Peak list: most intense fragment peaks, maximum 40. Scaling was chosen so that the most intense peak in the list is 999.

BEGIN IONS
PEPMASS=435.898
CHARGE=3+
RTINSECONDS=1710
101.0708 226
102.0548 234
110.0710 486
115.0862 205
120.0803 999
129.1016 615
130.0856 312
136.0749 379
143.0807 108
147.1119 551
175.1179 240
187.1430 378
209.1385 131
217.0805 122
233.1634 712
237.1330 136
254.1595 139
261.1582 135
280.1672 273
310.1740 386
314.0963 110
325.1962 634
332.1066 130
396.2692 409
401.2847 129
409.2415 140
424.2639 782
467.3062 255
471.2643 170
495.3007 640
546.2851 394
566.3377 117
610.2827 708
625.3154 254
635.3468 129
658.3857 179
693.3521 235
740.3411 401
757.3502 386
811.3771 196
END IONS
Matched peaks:
147.1119,y1
310.1740,y2
409.2415,y3
625.3154,y5
740.3411,y6
811.3771,y7
254.1595,b2
325.1962,b3
424.2639,b4
495.3007,b5
566.3377,b6
129.1016,y1-H2O
130.0856,y1-NH3
237.1330,b2-NH3
396.2692,a4
467.3062,a5
314.0963,int. DSE-H2O
332.1066,int. DSE
102.0548,Imm-E
136.0749,Imm-Y
Putative peptide: RPAVAADSEVYK (0.99)
Elemental formula: C57H92N16O19 | Theoretical neutral mass: 1304.6725 Da | Cleavages seen: 9 of 11 | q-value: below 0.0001 | Protein's organism: Sparus aurata

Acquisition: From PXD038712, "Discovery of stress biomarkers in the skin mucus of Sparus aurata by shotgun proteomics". The material is from Sparus aurata. Conditions of this sample: material: skin mucus; treatment: hypoxia. Proteolytic enzyme: trypsin. Spectrometer: Q Exactive.